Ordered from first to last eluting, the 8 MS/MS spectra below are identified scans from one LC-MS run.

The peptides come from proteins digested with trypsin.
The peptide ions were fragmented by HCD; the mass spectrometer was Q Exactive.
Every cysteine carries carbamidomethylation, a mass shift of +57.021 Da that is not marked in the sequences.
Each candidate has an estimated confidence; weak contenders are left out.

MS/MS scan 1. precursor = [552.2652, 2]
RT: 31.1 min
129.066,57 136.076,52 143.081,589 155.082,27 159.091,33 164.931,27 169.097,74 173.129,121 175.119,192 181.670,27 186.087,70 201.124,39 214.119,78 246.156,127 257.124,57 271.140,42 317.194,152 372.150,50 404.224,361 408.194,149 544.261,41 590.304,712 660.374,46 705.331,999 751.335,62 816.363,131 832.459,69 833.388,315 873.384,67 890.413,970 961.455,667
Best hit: AAAGQDWSAAR (confident)
Fragment matches:
129.066,57 [internal AG] 136.076,52 [unassigned] 143.081,589 [b2] 155.082,27 [unassigned] 159.091,33 [immonium W] 164.931,27 [unassigned] 169.097,74 [unassigned] 173.129,121 [unassigned] 175.119,192 [y1] 181.670,27 [unassigned] 186.087,70 [internal GQ] 201.124,39 [unassigned] 214.119,78 [b3] 246.156,127 [y2] 257.124,57 [internal AGQ] 271.140,42 [b4] 317.194,152 [y3] 372.150,50 [internal AGQD] 404.224,361 [y4] 408.194,149 [y7-H2O^2] 544.261,41 [unassigned] 590.304,712 [y5] 660.374,46 [unassigned] 705.331,999 [y6] 751.335,62 [unassigned] 816.363,131 [y7-NH3] 832.459,69 [unassigned] 833.388,315 [y7] 873.384,67 [y8-NH3] 890.413,970 [y8] 961.455,667 [y9]

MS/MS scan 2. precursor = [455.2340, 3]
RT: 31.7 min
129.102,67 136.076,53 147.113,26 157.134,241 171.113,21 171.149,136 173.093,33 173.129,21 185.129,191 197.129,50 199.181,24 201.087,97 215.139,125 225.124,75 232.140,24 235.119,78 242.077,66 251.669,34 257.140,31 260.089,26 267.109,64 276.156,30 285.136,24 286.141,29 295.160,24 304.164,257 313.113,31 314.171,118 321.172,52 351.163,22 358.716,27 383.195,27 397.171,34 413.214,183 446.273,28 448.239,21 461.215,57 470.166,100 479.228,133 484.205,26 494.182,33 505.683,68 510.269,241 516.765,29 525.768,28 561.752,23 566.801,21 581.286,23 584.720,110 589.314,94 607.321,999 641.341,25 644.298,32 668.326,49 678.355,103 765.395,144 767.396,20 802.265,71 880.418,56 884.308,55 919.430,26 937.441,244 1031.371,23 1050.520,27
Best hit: LAELGDSAPPHEK (confident)
Fragment matches:
129.102,67 [y1-H2O] 136.076,53 [unassigned] 147.113,26 [y1] 157.134,241 [a2] 171.113,21 [internal LG] 171.149,136 [unassigned] 173.093,33 [internal AE-CO] 173.129,21 [unassigned] 185.129,191 [b2] 197.129,50 [unassigned] 199.181,24 [unassigned] 201.087,97 [internal AE] 215.139,125 [unassigned] 225.124,75 [unassigned] 232.140,24 [unassigned] 235.119,78 [internal PH] 242.077,66 [internal GDS-H2O] 251.669,34 [unassigned] 257.140,31 [unassigned] 260.089,26 [internal GDS] 267.109,64 [internal HE] 276.156,30 [y2] 285.136,24 [unassigned] 286.141,29 [internal LGD] 295.160,24 [y5-H2O^2] 304.164,257 [y5^2] 313.113,31 [unassigned] 314.171,118 [b3] 321.172,52 [unassigned] 351.163,22 [unassigned] 358.716,27 [unassigned] 383.195,27 [y7^2] 397.171,34 [unassigned] 413.214,183 [y3] 446.273,28 [unassigned] 448.239,21 [unassigned] 461.215,57 [internal PPHE] 470.166,100 [unassigned] 479.228,133 [unassigned] 484.205,26 [unassigned] 494.182,33 [unassigned] 505.683,68 [unassigned] 510.269,241 [y4] 516.765,29 [y10-H2O^2] 525.768,28 [y10^2] 561.752,23 [unassigned] 566.801,21 [unassigned] 581.286,23 [b6-H2O] 584.720,110 [unassigned] 589.314,94 [y5-H2O] 607.321,999 [y5] 641.341,25 [unassigned] 644.298,32 [unassigned] 668.326,49 [b7-H2O] 678.355,103 [y6] 765.395,144 [y7] 767.396,20 [unassigned] 802.265,71 [unassigned] 880.418,56 [y8] 884.308,55 [unassigned] 919.430,26 [y9-H2O] 937.441,244 [y9] 1031.371,23 [unassigned] 1050.520,27 [y10]

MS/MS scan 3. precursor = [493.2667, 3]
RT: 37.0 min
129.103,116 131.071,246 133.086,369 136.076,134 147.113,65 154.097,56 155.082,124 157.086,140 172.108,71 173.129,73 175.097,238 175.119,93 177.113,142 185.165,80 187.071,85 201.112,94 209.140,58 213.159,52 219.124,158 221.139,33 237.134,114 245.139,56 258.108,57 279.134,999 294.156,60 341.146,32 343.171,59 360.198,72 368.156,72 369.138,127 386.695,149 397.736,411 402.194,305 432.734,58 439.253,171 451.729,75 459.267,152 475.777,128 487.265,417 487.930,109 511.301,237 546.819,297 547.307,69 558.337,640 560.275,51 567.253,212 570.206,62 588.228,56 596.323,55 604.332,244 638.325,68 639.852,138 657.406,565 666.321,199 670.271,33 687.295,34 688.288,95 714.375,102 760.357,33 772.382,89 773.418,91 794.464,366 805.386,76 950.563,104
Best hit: QAADAAGVHVVVNAR (confident)
Fragment matches:
129.103,116 [unassigned] 131.071,246 [unassigned] 133.086,369 [unassigned] 136.076,134 [unassigned] 147.113,65 [unassigned] 154.097,56 [unassigned] 155.082,124 [unassigned] 157.086,140 [unassigned] 172.108,71 [a2] 173.129,73 [unassigned] 175.097,238 [unassigned] 175.119,93 [y1] 177.113,142 [unassigned] 185.165,80 [unassigned] 187.071,85 [internal AD] 201.112,94 [unassigned] 209.140,58 [internal VH-CO] 213.159,52 [unassigned] 219.124,158 [unassigned] 221.139,33 [unassigned] 237.134,114 [internal VH] 245.139,56 [unassigned] 258.108,57 [internal AAD] 279.134,999 [unassigned] 294.156,60 [internal GVH] 341.146,32 [unassigned] 343.171,59 [y3-NH3] 360.198,72 [y3] 368.156,72 [b4-H2O] 369.138,127 [b4-NH3] 386.695,149 [unassigned] 397.736,411 [y7^2] 402.194,305 [b9-H2O^2] 432.734,58 [unassigned] 439.253,171 [unassigned] 451.729,75 [b10-H2O^2] 459.267,152 [y4] 475.777,128 [y9^2] 487.265,417 [p-H2O^3] 487.930,109 [unassigned] 511.301,237 [y10^2] 546.819,297 [y11^2] 547.307,69 [unassigned] 558.337,640 [y5] 560.275,51 [unassigned] 567.253,212 [b7-H2O] 570.206,62 [unassigned] 588.228,56 [unassigned] 596.323,55 [unassigned] 604.332,244 [y12^2] 638.325,68 [unassigned] 639.852,138 [y13^2] 657.406,565 [y6] 666.321,199 [b8-H2O] 670.271,33 [unassigned] 687.295,34 [unassigned] 688.288,95 [unassigned] 714.375,102 [unassigned] 760.357,33 [unassigned] 772.382,89 [unassigned] 773.418,91 [unassigned] 794.464,366 [y7] 805.386,76 [unassigned] 950.563,104 [y9]

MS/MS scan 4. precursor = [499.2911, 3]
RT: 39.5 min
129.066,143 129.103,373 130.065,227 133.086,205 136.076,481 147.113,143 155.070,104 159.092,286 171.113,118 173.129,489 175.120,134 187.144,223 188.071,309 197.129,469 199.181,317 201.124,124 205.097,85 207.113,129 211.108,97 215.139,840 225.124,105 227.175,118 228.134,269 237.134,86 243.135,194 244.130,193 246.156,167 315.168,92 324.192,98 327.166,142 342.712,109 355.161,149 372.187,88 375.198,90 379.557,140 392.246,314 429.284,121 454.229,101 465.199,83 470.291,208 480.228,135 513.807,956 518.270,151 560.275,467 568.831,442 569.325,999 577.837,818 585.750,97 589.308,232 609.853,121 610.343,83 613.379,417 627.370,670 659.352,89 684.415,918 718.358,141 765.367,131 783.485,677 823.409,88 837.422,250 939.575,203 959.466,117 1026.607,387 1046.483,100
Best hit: EIVQSGVVAVGRGPK (confident)
Fragment matches:
129.066,143 [unassigned] 129.103,373 [y1-H2O] 130.065,227 [unassigned] 133.086,205 [unassigned] 136.076,481 [unassigned] 147.113,143 [y1] 155.070,104 [unassigned] 159.092,286 [unassigned] 171.113,118 [internal VA] 173.129,489 [unassigned] 175.120,134 [unassigned] 187.144,223 [unassigned] 188.071,309 [unassigned] 197.129,469 [unassigned] 199.181,317 [unassigned] 201.124,124 [unassigned] 205.097,85 [unassigned] 207.113,129 [unassigned] 211.108,97 [unassigned] 215.139,840 [a2] 225.124,105 [b2-H2O] 227.175,118 [unassigned] 228.134,269 [internal VQ] 237.134,86 [unassigned] 243.135,194 [b2] 244.130,193 [internal SGV] 246.156,167 [unassigned] 315.168,92 [internal VQS] 324.192,98 [b3-H2O] 327.166,142 [unassigned] 342.712,109 [y7^2] 355.161,149 [unassigned] 372.187,88 [internal VQSG] 375.198,90 [unassigned] 379.557,140 [unassigned] 392.246,314 [y8^2] 429.284,121 [unassigned] 454.229,101 [unassigned] 465.199,83 [unassigned] 470.291,208 [y10^2] 480.228,135 [unassigned] 513.807,956 [y11^2] 518.270,151 [unassigned] 560.275,467 [unassigned] 568.831,442 [y12-H2O^2] 569.325,999 [y12-NH3^2] 577.837,818 [y12^2] 585.750,97 [unassigned] 589.308,232 [unassigned] 609.853,121 [unassigned] 610.343,83 [unassigned] 613.379,417 [y6] 627.370,670 [y13^2] 659.352,89 [unassigned] 684.415,918 [y7] 718.358,141 [unassigned] 765.367,131 [unassigned] 783.485,677 [y8] 823.409,88 [unassigned] 837.422,250 [unassigned] 939.575,203 [y10] 959.466,117 [unassigned] 1026.607,387 [y11] 1046.483,100 [unassigned]

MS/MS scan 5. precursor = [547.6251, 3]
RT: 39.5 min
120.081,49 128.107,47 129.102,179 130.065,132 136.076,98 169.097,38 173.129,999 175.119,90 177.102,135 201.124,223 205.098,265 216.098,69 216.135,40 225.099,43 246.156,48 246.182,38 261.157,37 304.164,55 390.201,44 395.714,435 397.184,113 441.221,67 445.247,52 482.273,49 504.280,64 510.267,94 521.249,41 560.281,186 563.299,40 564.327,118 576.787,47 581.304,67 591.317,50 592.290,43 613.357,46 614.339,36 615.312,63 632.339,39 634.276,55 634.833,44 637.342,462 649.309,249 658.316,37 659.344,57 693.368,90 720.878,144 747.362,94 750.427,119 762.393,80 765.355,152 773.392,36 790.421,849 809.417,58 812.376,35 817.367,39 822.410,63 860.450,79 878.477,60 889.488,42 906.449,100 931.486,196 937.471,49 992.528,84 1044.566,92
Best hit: TVTASHIALDQGNSKV (confident)
Fragment matches:
120.081,49 [unassigned] 128.107,47 [unassigned] 129.102,179 [unassigned] 130.065,132 [unassigned] 136.076,98 [unassigned] 169.097,38 [unassigned] 173.129,999 [a2] 175.119,90 [unassigned] 177.102,135 [unassigned] 201.124,223 [b2] 205.098,265 [unassigned] 216.098,69 [unassigned] 216.135,40 [unassigned] 225.099,43 [unassigned] 246.156,48 [unassigned] 246.182,38 [y2] 261.157,37 [unassigned] 304.164,55 [unassigned] 390.201,44 [unassigned] 395.714,435 [unassigned] 397.184,113 [internal TASH] 441.221,67 [unassigned] 445.247,52 [unassigned] 482.273,49 [unassigned] 504.280,64 [y5] 510.267,94 [unassigned] 521.249,41 [unassigned] 560.281,186 [unassigned] 563.299,40 [unassigned] 564.327,118 [unassigned] 576.787,47 [unassigned] 581.304,67 [unassigned] 591.317,50 [y11^2] 592.290,43 [unassigned] 613.357,46 [unassigned] 614.339,36 [unassigned] 615.312,63 [y6-NH3] 632.339,39 [y6] 634.276,55 [unassigned] 634.833,44 [y12^2] 637.342,462 [unassigned] 649.309,249 [unassigned] 658.316,37 [unassigned] 659.344,57 [unassigned] 693.368,90 [unassigned] 720.878,144 [y14^2] 747.362,94 [y7] 750.427,119 [unassigned] 762.393,80 [b15^2] 765.355,152 [unassigned] 773.392,36 [unassigned] 790.421,849 [unassigned] 809.417,58 [unassigned] 812.376,35 [unassigned] 817.367,39 [unassigned] 822.410,63 [unassigned] 860.450,79 [y8] 878.477,60 [unassigned] 889.488,42 [unassigned] 906.449,100 [unassigned] 931.486,196 [y9] 937.471,49 [unassigned] 992.528,84 [unassigned] 1044.566,92 [y10]

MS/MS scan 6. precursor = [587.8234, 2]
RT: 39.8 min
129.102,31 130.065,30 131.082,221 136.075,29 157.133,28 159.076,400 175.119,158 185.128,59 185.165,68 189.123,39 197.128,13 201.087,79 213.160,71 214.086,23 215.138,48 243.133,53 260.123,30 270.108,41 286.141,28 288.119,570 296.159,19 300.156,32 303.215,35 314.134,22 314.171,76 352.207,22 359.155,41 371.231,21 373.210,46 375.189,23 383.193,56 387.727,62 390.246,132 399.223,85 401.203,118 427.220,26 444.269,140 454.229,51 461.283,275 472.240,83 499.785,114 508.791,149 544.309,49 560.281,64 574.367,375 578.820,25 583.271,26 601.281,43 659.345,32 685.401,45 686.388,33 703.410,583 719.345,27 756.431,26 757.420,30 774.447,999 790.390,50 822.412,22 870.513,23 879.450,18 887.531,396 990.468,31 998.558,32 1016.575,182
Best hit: SAELAELASKR (confident)
Fragment matches:
129.102,31 [unassigned] 130.065,30 [unassigned] 131.082,221 [a2] 136.075,29 [unassigned] 157.133,28 [internal LA-CO] 159.076,400 [b2] 175.119,158 [y1] 185.128,59 [internal LA] 185.165,68 [unassigned] 189.123,39 [unassigned] 197.128,13 [unassigned] 201.087,79 [internal AE] 213.160,71 [unassigned] 214.086,23 [unassigned] 215.138,48 [internal EL-CO] 243.133,53 [internal EL] 260.123,30 [a3] 270.108,41 [b3-H2O] 286.141,28 [unassigned] 288.119,570 [b3] 296.159,19 [internal AEL-H2O] 300.156,32 [unassigned] 303.215,35 [y2] 314.134,22 [unassigned] 314.171,76 [internal AEL] 352.207,22 [y6^2] 359.155,41 [unassigned] 371.231,21 [unassigned] 373.210,46 [a4] 375.189,23 [unassigned] 383.193,56 [b4-H2O] 387.727,62 [y7^2] 390.246,132 [y3] 399.223,85 [unassigned] 401.203,118 [b4] 427.220,26 [unassigned] 444.269,140 [y8^2] 454.229,51 [b5-H2O] 461.283,275 [y4] 472.240,83 [b5] 499.785,114 [y9-H2O^2] 508.791,149 [y9^2] 544.309,49 [y10^2] 560.281,64 [unassigned] 574.367,375 [y5] 578.820,25 [p-H2O^2] 583.271,26 [b6-H2O] 601.281,43 [b6] 659.345,32 [unassigned] 685.401,45 [y6-H2O] 686.388,33 [y6-NH3] 703.410,583 [y6] 719.345,27 [unassigned] 756.431,26 [y7-H2O] 757.420,30 [y7-NH3] 774.447,999 [y7] 790.390,50 [unassigned] 822.412,22 [unassigned] 870.513,23 [y8-NH3] 879.450,18 [unassigned] 887.531,396 [y8] 990.468,31 [unassigned] 998.558,32 [y9-H2O] 1016.575,182 [y9]

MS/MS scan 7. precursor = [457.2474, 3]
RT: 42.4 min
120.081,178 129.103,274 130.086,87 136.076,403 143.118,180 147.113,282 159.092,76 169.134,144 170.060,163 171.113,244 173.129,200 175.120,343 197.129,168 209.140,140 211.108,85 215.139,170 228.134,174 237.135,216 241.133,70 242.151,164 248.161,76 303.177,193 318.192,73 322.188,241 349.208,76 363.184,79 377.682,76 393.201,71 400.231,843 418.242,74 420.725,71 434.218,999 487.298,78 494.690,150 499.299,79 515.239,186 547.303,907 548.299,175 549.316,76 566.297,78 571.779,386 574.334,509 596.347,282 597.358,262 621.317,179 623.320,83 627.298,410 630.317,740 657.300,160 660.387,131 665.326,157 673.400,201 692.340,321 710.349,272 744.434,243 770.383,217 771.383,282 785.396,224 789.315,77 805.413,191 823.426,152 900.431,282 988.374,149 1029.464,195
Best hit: HVVETGSLIMQR (confident)
Fragment matches:
120.081,178 [unassigned] 129.103,274 [unassigned] 130.086,87 [unassigned] 136.076,403 [unassigned] 143.118,180 [unassigned] 147.113,282 [unassigned] 159.092,76 [unassigned] 169.134,144 [unassigned] 170.060,163 [unassigned] 171.113,244 [unassigned] 173.129,200 [unassigned] 175.120,343 [y1] 197.129,168 [unassigned] 209.140,140 [a2] 211.108,85 [unassigned] 215.139,170 [unassigned] 228.134,174 [unassigned] 237.135,216 [b2] 241.133,70 [unassigned] 242.151,164 [unassigned] 248.161,76 [unassigned] 303.177,193 [y2] 318.192,73 [b3-H2O] 322.188,241 [y5-NH3^2] 349.208,76 [unassigned] 363.184,79 [unassigned] 377.682,76 [unassigned] 393.201,71 [unassigned] 400.231,843 [unassigned] 418.242,74 [unassigned] 420.725,71 [unassigned] 434.218,999 [y3] 487.298,78 [unassigned] 494.690,150 [unassigned] 499.299,79 [unassigned] 515.239,186 [unassigned] 547.303,907 [y4] 548.299,175 [unassigned] 549.316,76 [unassigned] 566.297,78 [b5] 571.779,386 [unassigned] 574.334,509 [unassigned] 596.347,282 [unassigned] 597.358,262 [unassigned] 621.317,179 [unassigned] 623.320,83 [b6] 627.298,410 [unassigned] 630.317,740 [unassigned] 657.300,160 [unassigned] 660.387,131 [y5] 665.326,157 [unassigned] 673.400,201 [unassigned] 692.340,321 [b7-H2O] 710.349,272 [b7] 744.434,243 [unassigned] 770.383,217 [unassigned] 771.383,282 [unassigned] 785.396,224 [unassigned] 789.315,77 [unassigned] 805.413,191 [b8-H2O] 823.426,152 [b8] 900.431,282 [unassigned] 988.374,149 [unassigned] 1029.464,195 [unassigned]
Apparently also in the isolation window: YLHENLPVPQR (3+), giving 400.231: y3, 499.299: y4, 657.300: b5, 770.383: b6

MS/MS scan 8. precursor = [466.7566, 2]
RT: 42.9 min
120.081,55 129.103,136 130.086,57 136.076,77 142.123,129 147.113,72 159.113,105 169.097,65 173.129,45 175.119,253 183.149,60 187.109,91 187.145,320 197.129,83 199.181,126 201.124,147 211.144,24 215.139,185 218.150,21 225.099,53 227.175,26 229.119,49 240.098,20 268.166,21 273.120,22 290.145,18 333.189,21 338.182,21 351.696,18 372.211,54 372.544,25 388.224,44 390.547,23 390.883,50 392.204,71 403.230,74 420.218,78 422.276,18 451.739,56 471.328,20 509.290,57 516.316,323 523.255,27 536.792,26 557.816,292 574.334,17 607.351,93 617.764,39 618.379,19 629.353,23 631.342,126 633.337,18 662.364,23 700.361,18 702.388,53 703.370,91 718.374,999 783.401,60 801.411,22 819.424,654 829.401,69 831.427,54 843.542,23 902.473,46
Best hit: ITSDLLDR (confident)
Fragment matches:
120.081,55 [unassigned] 129.103,136 [unassigned] 130.086,57 [unassigned] 136.076,77 [unassigned] 142.123,129 [unassigned] 147.113,72 [unassigned] 159.113,105 [unassigned] 169.097,65 [unassigned] 173.129,45 [unassigned] 175.119,253 [y1] 183.149,60 [unassigned] 187.109,91 [unassigned] 187.145,320 [a2] 197.129,83 [b2-H2O] 199.181,126 [internal LL-CO] 201.124,147 [internal DL-CO] 211.144,24 [unassigned] 215.139,185 [b2] 218.150,21 [unassigned] 225.099,53 [unassigned] 227.175,26 [internal LL] 229.119,49 [internal DL] 240.098,20 [unassigned] 268.166,21 [unassigned] 273.120,22 [y2-NH3] 290.145,18 [y2] 333.189,21 [unassigned] 338.182,21 [unassigned] 351.696,18 [unassigned] 372.211,54 [unassigned] 372.544,25 [unassigned] 388.224,44 [unassigned] 390.547,23 [unassigned] 390.883,50 [unassigned] 392.204,71 [unassigned] 403.230,74 [y3] 420.218,78 [unassigned] 422.276,18 [unassigned] 451.739,56 [unassigned] 471.328,20 [unassigned] 509.290,57 [unassigned] 516.316,323 [y4] 523.255,27 [unassigned] 536.792,26 [unassigned] 557.816,292 [unassigned] 574.334,17 [unassigned] 607.351,93 [unassigned] 617.764,39 [unassigned] 618.379,19 [unassigned] 629.353,23 [unassigned] 631.342,126 [y5] 633.337,18 [unassigned] 662.364,23 [unassigned] 700.361,18 [y6-H2O] 702.388,53 [unassigned] 703.370,91 [unassigned] 718.374,999 [y6] 783.401,60 [unassigned] 801.411,22 [y7-H2O] 819.424,654 [y7] 829.401,69 [unassigned] 831.427,54 [unassigned] 843.542,23 [unassigned] 902.473,46 [unassigned]